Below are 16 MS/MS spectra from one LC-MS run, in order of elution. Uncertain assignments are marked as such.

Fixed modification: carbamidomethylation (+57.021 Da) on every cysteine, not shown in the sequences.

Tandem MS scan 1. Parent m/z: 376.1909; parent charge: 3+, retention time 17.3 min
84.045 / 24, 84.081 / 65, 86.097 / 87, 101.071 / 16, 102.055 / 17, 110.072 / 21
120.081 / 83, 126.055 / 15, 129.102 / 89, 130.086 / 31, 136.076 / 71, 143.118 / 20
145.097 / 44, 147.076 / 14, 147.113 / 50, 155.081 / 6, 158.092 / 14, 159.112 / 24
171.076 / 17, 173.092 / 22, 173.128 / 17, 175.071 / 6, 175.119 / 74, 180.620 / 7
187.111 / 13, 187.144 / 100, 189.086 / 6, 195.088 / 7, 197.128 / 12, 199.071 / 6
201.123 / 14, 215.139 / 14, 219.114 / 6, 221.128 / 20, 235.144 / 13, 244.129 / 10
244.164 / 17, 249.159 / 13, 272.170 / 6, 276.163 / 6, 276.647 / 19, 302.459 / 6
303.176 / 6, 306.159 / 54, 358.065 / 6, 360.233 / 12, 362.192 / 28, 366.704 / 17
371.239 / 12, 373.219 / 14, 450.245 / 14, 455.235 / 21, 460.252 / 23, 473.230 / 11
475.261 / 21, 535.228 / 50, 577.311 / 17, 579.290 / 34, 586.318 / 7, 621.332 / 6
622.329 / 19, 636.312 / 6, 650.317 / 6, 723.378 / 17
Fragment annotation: 120.08 imm F, 175.12 y1, 84.08 imm K-NH3, 362.19 y6(2+), 84.05 imm E-H2O, 455.24 y8(2+), 475.26 y4, 622.33 y5, 723.38 y6, 102.06 a1, 158.09 y1-NH3, 360.23 y3, 180.62 y3(2+), 199.07 b2-H2O, 189.09 a2
Suggested sequence: ESSVTFDGKR picked at isotope +1
Reliability: confident

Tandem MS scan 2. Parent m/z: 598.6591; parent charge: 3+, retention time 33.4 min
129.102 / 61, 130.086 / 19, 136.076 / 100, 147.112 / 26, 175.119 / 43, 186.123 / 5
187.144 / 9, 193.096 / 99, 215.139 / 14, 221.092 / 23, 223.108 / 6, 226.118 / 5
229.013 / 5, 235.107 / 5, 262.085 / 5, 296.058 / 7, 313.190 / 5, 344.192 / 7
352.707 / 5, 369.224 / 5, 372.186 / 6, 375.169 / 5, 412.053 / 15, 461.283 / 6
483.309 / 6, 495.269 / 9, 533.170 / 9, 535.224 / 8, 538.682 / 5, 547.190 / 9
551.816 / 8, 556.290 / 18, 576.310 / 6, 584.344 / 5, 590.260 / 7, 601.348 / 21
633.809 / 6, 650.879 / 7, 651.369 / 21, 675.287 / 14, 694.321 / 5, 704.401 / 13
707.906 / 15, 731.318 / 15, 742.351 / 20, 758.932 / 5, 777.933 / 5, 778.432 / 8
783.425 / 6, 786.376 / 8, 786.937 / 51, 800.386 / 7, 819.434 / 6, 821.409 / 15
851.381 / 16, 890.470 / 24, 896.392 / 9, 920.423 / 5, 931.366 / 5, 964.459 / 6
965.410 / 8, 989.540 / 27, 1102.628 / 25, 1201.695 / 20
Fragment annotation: 136.08 imm Y, 193.10 a2, 786.94 y15(2+), 175.12 y1, 989.54 y9, 1102.63 y10, 890.47 y8, 221.09 b2, 601.35 y11(2+), 1201.70 y11, 707.91 y13(2+), 704.40 y6, 495.27 y9(2+), 551.82 y10(2+), 778.43 y15-NH3(2+), 650.88 y12(2+), 344.19 y6-NH3(2+), 576.31 y5, 461.28 y4, 819.43 y7, 372.19 int GTNV, 777.93 y15-H2O(2+), 313.19 int NVV, 352.71 y6(2+)
Suggested sequence: GYGTNVVIVADKDASKR picked at isotope +1
Reliability: confident

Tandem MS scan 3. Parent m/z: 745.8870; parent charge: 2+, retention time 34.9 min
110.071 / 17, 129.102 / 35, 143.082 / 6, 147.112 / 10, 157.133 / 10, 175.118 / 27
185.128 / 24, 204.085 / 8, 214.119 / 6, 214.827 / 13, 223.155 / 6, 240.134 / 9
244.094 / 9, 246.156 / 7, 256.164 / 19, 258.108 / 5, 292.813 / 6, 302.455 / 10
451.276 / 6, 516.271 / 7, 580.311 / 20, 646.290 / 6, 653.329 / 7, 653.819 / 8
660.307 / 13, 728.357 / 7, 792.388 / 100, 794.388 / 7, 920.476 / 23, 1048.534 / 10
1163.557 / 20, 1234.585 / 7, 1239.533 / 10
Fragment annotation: 792.39 y6, 175.12 y1, 185.13 b2, 920.48 y7, 1163.56 y9, 580.31 y4, 256.16 b3, 157.13 a2, 1048.53 y8, 244.09 int DQ, 516.27 y8-NH3(2+), 1234.59 y10, 653.33 y11(2+), 143.08 int AA, 214.12 int AAA, 258.11 int AAD
Suggested sequence: LAAADQKPDEYLR picked at isotope +1
Reliability: confident

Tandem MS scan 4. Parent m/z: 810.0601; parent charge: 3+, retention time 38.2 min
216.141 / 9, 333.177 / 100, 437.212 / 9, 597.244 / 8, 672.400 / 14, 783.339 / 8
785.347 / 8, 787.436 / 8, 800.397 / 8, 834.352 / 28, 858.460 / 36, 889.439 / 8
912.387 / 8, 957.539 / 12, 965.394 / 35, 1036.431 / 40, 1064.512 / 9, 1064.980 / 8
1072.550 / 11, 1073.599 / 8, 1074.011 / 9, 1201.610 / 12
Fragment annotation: 858.46 y8, 672.40 y6, 957.54 y9, 1201.61 y11, 1072.55 y10, 437.21 b4, 912.39 b8, 787.44 y7, 783.34 b7
Suggested sequence: DAIHAM(ox)QEQGKEDVADGQLNIK picked at isotope +2
Reliability: fairly confident

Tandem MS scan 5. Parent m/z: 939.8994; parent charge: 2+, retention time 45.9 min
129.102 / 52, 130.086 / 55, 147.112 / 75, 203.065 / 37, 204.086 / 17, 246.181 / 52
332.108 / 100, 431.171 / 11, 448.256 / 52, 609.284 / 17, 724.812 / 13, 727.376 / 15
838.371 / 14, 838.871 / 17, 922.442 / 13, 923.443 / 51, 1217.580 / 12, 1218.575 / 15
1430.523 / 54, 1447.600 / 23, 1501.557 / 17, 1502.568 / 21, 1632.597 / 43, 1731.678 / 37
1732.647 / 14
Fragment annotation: 332.11 b3, 147.11 y1, 130.09 y1-NH3, 1430.52 b12, 129.10 y1-H2O, 246.18 y2, 448.26 y4, 923.44 y8-NH3 isotope, 1632.60 b14, 1731.68 b15, 203.07 b2, 1447.60 y12, 1502.57 b13 isotope, 609.28 y10(2+), 1501.56 b13, 838.87 y14(2+) isotope, 1218.58 y10 isotope, 838.37 y14(2+), 922.44 y8-NH3, 1217.58 y10, 431.17 b4
Suggested sequence: SDEVDDYDGRYDAMVK picked at isotope +1
Reliability: confident

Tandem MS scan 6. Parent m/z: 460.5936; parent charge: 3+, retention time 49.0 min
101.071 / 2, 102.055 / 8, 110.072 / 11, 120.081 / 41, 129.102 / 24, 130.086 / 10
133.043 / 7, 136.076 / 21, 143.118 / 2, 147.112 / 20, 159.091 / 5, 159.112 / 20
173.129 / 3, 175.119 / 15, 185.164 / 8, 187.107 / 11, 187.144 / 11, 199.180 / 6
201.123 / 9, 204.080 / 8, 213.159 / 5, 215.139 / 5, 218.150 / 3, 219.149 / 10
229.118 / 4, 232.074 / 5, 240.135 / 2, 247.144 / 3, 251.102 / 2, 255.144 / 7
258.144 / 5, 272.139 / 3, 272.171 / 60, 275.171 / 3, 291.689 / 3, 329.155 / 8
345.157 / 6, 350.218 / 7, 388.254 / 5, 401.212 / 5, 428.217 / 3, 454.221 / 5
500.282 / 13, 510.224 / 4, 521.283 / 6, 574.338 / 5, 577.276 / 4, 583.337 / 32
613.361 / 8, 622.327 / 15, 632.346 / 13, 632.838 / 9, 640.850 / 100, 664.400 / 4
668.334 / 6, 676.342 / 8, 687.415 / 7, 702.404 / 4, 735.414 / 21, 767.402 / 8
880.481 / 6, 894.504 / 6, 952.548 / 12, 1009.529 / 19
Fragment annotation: 640.85 y11(2+), 272.17 y2, 583.34 y10(2+), 175.12 y1, 500.28 y4, 952.55 y8, 187.11 a2, 201.12 int VE-CO, 185.16 int LV-CO, 613.36 y5, 102.06 imm E, 767.40 b7, 329.16 int N(deam)GR, 255.14 y2-NH3, 880.48 b8, 213.16 int LV, 401.21 y3, 229.12 int VE
Suggested sequence: VN(deam)GRPLELVEPR
Reliability: confident

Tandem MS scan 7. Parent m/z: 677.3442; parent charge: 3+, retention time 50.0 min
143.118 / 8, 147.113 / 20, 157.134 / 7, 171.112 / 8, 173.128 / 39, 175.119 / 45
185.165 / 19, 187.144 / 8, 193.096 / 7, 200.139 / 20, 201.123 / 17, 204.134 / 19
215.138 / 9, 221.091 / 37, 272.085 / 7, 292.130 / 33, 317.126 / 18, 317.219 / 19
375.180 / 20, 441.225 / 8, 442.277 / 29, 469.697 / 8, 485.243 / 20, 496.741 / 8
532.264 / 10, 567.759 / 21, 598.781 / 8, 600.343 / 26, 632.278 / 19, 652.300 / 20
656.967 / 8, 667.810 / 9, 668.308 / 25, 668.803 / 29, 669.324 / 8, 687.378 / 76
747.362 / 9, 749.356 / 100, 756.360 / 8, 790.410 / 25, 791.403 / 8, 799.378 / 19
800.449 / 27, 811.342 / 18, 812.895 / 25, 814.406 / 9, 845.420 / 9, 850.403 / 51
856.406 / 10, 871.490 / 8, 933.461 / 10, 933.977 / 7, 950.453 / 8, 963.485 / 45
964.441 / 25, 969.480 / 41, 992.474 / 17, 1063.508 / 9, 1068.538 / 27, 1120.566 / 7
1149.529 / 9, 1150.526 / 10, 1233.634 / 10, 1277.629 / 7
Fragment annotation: 221.09 b2, 292.13 b3, 790.41 y7, 812.90 y14(2+), 147.11 y1, 317.22 y3, 204.13 y2, 799.38 b14(2+), 933.46 y17(2+), 1150.53 y10 isotope, 747.36 y13-H2O(2+), 1149.53 y10, 756.36 y13(2+), 193.10 a2, 1277.63 y11
Suggested sequence: YGALLAYKTEETQEDIGK picked at isotope +1
Reliability: confident

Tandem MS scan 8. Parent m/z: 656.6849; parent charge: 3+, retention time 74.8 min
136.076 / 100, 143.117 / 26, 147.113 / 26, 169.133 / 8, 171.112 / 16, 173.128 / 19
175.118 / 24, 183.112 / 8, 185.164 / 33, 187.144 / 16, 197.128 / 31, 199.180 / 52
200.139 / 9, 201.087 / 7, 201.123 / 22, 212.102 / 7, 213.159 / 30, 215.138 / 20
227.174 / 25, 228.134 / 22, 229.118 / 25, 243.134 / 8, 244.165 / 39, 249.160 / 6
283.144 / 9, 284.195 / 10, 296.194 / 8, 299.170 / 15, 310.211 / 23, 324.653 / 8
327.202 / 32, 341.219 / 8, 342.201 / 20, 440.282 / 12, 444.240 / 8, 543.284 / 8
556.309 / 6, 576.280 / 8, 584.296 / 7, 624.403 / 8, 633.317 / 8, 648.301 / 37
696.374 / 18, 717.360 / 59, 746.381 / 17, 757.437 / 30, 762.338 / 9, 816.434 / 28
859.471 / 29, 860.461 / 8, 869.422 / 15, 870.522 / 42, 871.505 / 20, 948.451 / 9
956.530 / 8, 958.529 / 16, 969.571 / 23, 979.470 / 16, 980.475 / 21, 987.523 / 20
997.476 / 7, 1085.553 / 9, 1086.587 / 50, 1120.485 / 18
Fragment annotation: 136.08 imm Y, 717.36 y6, 244.17 y2, 859.47 b8, 816.43 y7, 147.11 y1, 143.12 a2, 987.52 b9, 171.11 b2, 299.17 b3
Suggested sequence: VAQLKDFGQYVAECLPK picked at isotope +2
Reliability: fairly confident

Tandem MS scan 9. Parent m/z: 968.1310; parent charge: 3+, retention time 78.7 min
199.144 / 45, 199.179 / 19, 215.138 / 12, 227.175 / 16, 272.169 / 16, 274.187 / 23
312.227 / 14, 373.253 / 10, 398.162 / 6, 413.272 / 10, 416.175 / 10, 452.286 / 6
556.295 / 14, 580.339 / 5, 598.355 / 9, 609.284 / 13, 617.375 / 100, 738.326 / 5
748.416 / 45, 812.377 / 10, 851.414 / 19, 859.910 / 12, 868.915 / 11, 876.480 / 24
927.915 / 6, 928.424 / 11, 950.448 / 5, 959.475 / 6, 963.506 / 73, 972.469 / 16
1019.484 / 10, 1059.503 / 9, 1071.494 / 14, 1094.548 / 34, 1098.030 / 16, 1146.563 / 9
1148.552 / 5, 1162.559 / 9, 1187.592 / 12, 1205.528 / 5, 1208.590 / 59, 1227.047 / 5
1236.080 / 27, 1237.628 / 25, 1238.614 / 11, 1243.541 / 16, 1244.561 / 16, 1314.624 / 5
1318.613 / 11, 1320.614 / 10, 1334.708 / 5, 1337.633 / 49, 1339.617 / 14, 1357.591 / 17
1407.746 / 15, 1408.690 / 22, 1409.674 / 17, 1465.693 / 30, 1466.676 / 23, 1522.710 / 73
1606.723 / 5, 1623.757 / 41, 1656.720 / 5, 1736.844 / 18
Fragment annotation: 199.18 a2, 851.41 y7, 1357.59 y12, 227.18 b2, 1243.54 y11, 1071.49 y9, 609.28 y5, 1059.50 y19(2+), 1146.56 b10, 738.33 y6, 1656.72 y15
Suggested sequence: LIENDKATFNVADLNGDGYLEGEEFK picked at isotope +1
Reliability: fairly confident

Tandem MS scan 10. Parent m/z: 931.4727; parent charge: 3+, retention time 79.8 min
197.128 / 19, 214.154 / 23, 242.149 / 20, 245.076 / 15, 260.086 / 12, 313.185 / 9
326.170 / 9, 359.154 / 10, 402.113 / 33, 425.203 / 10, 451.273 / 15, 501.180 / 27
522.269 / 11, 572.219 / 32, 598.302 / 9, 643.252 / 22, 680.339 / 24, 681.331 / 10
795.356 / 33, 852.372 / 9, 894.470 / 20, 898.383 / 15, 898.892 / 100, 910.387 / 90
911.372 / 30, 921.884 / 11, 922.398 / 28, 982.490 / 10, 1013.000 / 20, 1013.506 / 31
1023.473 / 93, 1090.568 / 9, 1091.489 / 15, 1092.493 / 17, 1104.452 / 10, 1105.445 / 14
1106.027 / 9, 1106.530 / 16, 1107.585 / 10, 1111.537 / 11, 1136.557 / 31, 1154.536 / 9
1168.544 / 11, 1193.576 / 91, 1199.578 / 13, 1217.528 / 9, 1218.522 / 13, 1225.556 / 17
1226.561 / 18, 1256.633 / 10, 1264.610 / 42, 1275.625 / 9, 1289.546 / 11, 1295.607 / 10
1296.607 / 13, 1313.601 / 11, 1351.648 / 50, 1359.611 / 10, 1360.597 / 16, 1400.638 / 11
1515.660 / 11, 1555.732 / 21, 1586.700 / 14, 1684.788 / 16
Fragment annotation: 1023.47 y8, 1193.58 y10, 910.39 y7, 1351.65 y12, 1264.61 y11, 795.36 y6, 1136.56 y9, 680.34 y5, 214.15 a2, 1555.73 y14, 894.47 b8-NH3, 242.15 b2, 197.13 int PV, 1684.79 y15, 425.20 b4-NH3, 326.17 int PVE, 313.19 b3, 1275.63 y23(2+)
Suggested sequence: QLAELNKNPVEGFSAGLIDDNDIYR picked at isotope +1
Reliability: confident

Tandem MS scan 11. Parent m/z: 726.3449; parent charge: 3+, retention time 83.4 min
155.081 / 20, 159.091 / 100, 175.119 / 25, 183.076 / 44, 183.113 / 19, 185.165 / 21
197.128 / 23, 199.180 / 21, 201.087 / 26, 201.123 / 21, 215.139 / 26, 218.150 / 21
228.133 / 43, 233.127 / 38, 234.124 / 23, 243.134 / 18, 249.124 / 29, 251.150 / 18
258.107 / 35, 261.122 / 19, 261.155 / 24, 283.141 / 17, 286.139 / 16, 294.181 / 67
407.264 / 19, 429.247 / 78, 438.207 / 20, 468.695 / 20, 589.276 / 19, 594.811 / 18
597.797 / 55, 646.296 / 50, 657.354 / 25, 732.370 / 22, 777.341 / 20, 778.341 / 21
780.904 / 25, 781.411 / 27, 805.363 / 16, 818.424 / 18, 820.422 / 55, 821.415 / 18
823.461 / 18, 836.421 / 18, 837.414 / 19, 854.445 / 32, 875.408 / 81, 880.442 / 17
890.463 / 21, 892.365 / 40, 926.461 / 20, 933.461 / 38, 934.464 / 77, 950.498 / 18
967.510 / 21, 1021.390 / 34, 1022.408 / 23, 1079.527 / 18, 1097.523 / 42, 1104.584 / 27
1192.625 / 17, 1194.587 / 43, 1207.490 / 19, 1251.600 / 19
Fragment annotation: 159.09 imm W, 429.25 y4, 646.30 y6, 228.13 b2, 892.37 y8, 1021.39 y9, 854.45 b8, 261.16 y2, 778.34 y7 isotope, 967.51 b9, 777.34 y7, 1207.49 y10, 589.28 y5, 837.41 b8-NH3, 836.42 b8-H2O, 950.50 b9-NH3, 283.14 int PAN, 286.14 int DGL
Suggested sequence: LNVNDGLQLWEDMGCPANK picked at isotope +3
Reliability: confident

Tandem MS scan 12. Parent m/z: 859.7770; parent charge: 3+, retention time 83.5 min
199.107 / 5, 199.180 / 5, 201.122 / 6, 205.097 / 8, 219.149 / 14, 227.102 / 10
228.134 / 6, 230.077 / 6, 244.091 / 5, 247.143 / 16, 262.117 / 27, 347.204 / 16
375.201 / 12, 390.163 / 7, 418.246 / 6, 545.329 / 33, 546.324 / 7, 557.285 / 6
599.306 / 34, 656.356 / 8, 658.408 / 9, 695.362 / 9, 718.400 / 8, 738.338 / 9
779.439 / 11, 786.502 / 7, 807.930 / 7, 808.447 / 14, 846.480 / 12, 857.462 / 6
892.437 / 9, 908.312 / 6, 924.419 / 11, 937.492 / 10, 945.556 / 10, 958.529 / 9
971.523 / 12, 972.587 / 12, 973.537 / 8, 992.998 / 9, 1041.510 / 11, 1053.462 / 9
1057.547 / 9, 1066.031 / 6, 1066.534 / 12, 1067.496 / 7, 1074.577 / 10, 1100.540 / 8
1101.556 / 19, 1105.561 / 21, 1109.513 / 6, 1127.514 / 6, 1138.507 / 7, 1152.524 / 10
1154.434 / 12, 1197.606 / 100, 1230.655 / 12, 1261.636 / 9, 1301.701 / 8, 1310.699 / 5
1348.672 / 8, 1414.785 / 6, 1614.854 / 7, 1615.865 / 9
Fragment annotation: 545.33 y5, 262.12 b3, 1101.56 y19(2+), 347.20 a4, 1066.53 y18(2+) isotope, 375.20 b4, 972.59 y8, 937.49 y16(2+), 658.41 y6, 1615.87 y14 isotope, 993.00 y17-NH3(2+), 205.10 b2, 1301.70 y11, 1614.85 y14, 786.50 y7, 807.93 y14(2+), 228.13 int GGL, 857.46 y15(2+), 1066.03 y18(2+), 1414.79 y12
Suggested sequence: FGGLAEQCVAEIDDVWKIPTSIK picked at isotope +1
Reliability: confident

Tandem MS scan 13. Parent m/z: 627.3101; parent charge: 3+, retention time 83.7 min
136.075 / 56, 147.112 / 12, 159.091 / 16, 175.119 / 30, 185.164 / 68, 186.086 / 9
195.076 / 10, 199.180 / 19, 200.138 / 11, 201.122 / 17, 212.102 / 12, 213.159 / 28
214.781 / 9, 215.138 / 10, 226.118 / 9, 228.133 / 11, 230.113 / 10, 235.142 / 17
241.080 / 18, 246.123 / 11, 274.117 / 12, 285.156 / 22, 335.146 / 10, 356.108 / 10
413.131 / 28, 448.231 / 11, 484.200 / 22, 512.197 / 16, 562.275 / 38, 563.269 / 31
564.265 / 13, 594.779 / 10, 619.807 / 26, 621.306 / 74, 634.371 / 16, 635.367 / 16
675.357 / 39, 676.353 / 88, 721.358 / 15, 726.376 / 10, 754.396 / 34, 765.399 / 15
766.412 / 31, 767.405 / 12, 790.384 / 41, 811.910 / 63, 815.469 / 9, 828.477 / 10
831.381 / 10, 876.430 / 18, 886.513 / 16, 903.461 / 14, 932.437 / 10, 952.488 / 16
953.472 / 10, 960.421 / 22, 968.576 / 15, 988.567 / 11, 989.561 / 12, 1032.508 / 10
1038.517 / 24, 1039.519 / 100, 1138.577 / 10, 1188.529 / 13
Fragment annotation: 676.35 y11(2+), 621.31 precursor-H2O(3+), 185.16 int VL-CO, 811.91 y14(2+), 790.38 y6, 675.36 y5, 562.28 y4, 754.40 y13(2+), 563.27 y9(2+), 175.12 y1, 213.16 int VL, 413.13 b4-NH3, 619.81 y10(2+), 960.42 b9-NH3, 241.08 b2-NH3, 876.43 y15(2+), 512.20 b5-NH3, 903.46 y7, 1188.53 b11-NH3, 448.23 y3, 200.14 int LN-CO, 228.13 int LN, 230.11 a2, 335.15 y2, 356.11 b3-NH3
Suggested sequence: QEDGVLIAEIDLNLCR, carrying a sodium ion in place of a proton (+21.982 Da) at an undetermined site
Reliability: fairly confident

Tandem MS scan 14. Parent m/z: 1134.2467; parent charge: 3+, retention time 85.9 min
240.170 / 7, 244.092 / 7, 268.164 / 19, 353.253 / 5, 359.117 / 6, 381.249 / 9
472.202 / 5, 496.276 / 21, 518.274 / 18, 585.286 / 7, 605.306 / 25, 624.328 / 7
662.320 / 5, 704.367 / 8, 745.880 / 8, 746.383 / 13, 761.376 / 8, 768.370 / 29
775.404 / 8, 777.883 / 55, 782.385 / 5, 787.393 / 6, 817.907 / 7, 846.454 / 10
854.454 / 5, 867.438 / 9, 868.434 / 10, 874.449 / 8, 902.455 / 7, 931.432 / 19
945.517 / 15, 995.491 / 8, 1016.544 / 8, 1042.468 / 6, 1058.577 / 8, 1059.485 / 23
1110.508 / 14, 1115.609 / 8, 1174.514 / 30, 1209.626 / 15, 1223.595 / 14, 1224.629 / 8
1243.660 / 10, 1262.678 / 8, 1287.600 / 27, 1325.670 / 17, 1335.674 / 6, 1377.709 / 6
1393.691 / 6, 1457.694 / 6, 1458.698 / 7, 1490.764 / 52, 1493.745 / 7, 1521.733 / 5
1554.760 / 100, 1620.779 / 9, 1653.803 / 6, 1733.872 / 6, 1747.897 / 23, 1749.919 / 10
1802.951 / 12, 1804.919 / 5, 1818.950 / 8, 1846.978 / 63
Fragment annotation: 1554.76 y13, 1846.98 b17, 777.88 y13(2+), 1490.76 b27(2+), 1174.51 y9, 768.37 y6, 1287.60 y10, 605.31 y5, 1059.49 y8, 1747.90 b16, 496.28 int PGILD, 931.43 y7, 268.16 int AVP, 518.27 y4, 1209.63 b11, 1223.60 y10-CH4SO, 746.38 y13-CH4SO(2+) isotope, 868.43 y7-CH4SO isotope, 867.44 y7-CH4SO, 381.25 int LAVP, 745.88 y13-CH4SO(2+), 995.49 y8-CH4SO, 704.37 y6-CH4SO, 874.45 b16(2+), 244.09 int DQ, 902.46 b8, 585.29 b5, 1458.70 y12 isotope, 359.12 int DQD, 1457.69 y12, 1653.80 y14, 1042.47 y8-NH3, 472.20 int LDQD, 782.39 b14(2+), 1521.73 y27-NH3(2+)
Suggested sequence: LLDQDFGIGLHPEQLAVPGILDQYYSPM(ox)VR
Reliability: confident

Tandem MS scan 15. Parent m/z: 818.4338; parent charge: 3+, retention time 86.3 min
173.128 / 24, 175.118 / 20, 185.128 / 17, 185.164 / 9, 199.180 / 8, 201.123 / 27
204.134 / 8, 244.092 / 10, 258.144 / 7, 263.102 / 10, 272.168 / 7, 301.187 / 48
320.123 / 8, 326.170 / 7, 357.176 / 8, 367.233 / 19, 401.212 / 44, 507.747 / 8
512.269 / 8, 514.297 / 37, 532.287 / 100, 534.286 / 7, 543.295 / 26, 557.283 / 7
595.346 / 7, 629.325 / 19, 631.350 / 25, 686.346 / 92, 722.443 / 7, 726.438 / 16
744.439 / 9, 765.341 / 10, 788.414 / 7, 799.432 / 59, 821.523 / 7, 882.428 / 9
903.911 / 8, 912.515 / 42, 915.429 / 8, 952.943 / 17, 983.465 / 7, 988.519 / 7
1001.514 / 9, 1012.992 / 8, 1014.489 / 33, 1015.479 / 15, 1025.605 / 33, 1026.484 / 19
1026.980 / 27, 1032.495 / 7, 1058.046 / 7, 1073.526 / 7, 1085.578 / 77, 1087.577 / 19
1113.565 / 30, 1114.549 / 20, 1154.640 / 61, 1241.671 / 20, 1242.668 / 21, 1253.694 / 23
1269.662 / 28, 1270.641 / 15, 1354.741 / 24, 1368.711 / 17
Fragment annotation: 1085.58 y9, 1014.49 b10, 1113.57 b11, 1269.66 b13, 543.30 y9(2+), 1242.67 y11 isotope, 1241.67 y11, 1368.71 b14, 915.43 b9, 512.27 y4, 534.29 y9-H2O(2+), 1058.05 y19(2+), 788.41 y6, 988.52 y8
Suggested sequence: AGPLDPNVEVVVGVPSIYLTYTK, carrying a sodium ion in place of a proton (+21.982 Da) at an undetermined site
Reliability: tentative

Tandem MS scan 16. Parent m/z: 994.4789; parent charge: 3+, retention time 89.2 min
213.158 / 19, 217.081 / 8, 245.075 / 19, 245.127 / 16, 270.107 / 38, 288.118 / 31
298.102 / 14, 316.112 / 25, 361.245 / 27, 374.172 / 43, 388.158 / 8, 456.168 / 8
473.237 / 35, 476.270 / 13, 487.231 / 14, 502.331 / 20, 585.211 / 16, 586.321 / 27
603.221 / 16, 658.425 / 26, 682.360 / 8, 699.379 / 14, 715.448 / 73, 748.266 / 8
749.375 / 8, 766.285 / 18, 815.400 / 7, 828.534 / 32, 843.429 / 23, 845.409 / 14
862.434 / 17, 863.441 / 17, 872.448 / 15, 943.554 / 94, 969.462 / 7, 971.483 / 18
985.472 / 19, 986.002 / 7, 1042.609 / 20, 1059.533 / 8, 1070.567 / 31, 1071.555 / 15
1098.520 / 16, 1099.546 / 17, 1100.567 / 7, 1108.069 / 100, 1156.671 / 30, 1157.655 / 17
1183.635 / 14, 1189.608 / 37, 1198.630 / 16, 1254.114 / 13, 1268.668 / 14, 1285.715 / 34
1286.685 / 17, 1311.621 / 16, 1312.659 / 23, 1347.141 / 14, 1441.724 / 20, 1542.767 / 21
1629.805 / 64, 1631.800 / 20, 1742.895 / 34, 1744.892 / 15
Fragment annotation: 1108.07 y19(2+), 1629.81 y14, 374.17 int PFE, 270.11 b3-H2O, 1189.61 y20(2+), 473.24 int PFEV, 1742.90 y15, 288.12 b3, 1070.57 y9, 361.25 y3, 586.32 int PFEVL, 316.11 int EAD, 1312.66 y11, 843.43 y7, 1542.77 y13, 1441.72 y12, 245.08 int DE, 213.16 int VL, 971.48 y8, 766.29 b7, 863.44 y15-NH3(2+), 1099.55 y19-NH3(2+), 585.21 b6-H2O, 603.22 b6, 245.13 int PF, 1311.62 y22(2+), 1347.14 y23(2+), 298.10 int EAD-H2O, 1183.64 y10, 1254.11 y21(2+), 476.27 y4, 456.17 b5-H2O, 1059.53 y18(2+), 217.08 int SE, 748.27 b7-H2O, 815.40 y14(2+), 986.00 y17(2+)
Suggested sequence: ASEADEYPFEVLSTEEIVQHMVDTIK picked at isotope +1
Reliability: confident

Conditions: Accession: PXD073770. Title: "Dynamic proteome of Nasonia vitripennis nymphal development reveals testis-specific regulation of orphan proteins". In terms of species, the sample is from Nasonia vitripennis. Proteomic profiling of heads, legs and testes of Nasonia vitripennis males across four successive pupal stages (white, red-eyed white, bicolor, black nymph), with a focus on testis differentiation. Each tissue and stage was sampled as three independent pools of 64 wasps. For digestion, trypsin was used. The instrument used was Q Exactive HF.